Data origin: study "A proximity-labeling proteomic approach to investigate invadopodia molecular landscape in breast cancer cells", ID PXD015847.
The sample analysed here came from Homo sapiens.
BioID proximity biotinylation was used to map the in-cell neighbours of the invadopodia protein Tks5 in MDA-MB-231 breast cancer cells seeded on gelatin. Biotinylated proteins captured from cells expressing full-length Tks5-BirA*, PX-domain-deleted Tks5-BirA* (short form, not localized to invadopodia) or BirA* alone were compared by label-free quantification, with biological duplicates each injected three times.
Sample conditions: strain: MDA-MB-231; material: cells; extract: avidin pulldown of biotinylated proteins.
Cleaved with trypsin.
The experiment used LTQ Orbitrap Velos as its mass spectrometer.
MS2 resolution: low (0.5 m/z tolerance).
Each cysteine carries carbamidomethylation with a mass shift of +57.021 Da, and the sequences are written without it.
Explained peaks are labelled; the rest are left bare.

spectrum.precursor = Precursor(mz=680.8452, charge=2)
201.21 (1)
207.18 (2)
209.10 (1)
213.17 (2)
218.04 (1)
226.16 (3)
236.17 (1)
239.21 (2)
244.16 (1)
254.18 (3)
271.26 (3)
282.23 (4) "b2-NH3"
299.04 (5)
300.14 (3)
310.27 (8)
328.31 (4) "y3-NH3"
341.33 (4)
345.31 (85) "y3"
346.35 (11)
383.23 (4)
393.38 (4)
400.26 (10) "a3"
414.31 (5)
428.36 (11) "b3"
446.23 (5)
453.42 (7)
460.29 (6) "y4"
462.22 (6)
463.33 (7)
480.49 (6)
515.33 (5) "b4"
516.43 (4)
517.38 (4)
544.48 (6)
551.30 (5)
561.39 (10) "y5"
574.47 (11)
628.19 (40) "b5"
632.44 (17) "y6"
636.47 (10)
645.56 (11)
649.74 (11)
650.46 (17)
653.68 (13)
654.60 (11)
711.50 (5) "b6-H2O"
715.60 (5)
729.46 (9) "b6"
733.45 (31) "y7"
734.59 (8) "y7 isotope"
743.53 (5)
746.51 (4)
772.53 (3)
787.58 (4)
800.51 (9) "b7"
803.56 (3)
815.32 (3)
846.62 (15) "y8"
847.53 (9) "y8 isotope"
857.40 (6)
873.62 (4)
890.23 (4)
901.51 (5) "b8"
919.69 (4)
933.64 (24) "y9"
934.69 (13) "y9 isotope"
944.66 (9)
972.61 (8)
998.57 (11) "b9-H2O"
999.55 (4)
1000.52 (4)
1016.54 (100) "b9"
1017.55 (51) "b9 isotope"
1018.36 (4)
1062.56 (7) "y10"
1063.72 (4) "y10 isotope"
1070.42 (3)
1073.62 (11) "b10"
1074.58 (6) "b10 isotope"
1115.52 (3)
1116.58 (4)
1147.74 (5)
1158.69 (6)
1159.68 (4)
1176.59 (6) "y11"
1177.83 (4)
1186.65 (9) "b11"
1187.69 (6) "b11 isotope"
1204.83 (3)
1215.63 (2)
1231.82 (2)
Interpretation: [Formyl]-RNESLTATDGLR (0.80); alternatively another sequence or form (0.20)
Observed mass: 1359.676 Da